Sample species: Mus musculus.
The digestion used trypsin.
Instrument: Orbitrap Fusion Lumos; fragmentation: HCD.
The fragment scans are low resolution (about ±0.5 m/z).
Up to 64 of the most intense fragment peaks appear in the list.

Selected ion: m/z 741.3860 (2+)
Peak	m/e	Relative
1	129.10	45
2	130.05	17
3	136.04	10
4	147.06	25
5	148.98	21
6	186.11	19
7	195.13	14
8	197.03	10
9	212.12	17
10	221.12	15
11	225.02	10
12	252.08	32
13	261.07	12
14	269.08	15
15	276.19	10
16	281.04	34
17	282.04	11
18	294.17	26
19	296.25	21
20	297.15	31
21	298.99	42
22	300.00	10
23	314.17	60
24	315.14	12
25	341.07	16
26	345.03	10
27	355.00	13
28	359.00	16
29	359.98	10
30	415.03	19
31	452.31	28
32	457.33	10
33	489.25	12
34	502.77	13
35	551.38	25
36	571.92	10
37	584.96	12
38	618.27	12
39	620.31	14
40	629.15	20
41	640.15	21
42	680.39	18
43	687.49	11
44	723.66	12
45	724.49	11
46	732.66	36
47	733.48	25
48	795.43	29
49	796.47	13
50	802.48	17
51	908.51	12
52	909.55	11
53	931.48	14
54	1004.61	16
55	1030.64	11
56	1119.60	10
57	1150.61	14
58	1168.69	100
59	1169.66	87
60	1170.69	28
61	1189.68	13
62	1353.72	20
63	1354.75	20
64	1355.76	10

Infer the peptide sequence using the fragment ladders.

Neutral precursor mass: 1480.757 Da, from m/z 741.3860 at charge 2+.

y ions: C-terminus first, starting mass water plus a proton (19.018):
y1 147.06: +128.04 = K/Q
y2 294.17: +147.11 = F
y4 452.31: +158.14 = possibly A + S, or G + T (order not shown)
y5 551.38: +99.07 = V
y6 680.39: +129.01 = E
y7 795.43: +115.04 = D
y8 908.51: +113.08 = L/I
y10 1168.69: +260.18 = possibly E + M, or F + L/I, or L/I + M(+15.99), or P + Y (order not shown)
y12 1353.72: +185.03 = possibly A + N, or G + K/Q (order not shown)
Remaining mass between the last y ion and MH+: 128.04 = K/Q

b series (read from the N-terminus; start 1.007, a proton):
b2 186.11: +185.10 = possibly A + N, or G + K/Q (order not shown)
b3 314.17: +128.06 = K/Q
b? 687.49: +373.32 = a stretch that the mass alone does not identify
b? 802.48: +114.99 = D
b? 931.48: +129.00 = E
b? 1030.64: +99.16 = V

Across the two ladders, b 186.11 to the complement of y 1353.72: 57.06 = G

Reading, N- to C-terminus: (K/Q)G(K/Q)<260.18>LDEV<158.14>F(K/Q) (unresolved stretches are given as masses). Any L could be I.

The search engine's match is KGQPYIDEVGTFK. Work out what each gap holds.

Gap 260.18 -> PY (260.116)
Gap 158.14 -> GT (158.069)
Calculated mass 1480.756 Da; observed 1480.757 Da.

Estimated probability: 99%
Fragment annotation:
y_1-H2O: 129.10
Y immonium: 136.04
y_1: 147.06
b_2: 186.11
y_2-H2O: 276.19
y_2: 294.17
b_3-H2O: 296.25
b_3-NH3: 297.15
b_3: 314.17
y_4: 452.31
y_5: 551.38
y_10++: 584.96
y_6: 680.39
b_6: 687.49
p-H2O++: 732.66
y_7: 795.43
y_7 13C: 796.47
b_7: 802.48
y_8: 908.51
b_8: 931.48
b_9: 1030.64
y_10-H2O: 1150.61
y_10: 1168.69
y_10 13C: 1169.66
y_12: 1353.72
y_12 13C: 1354.75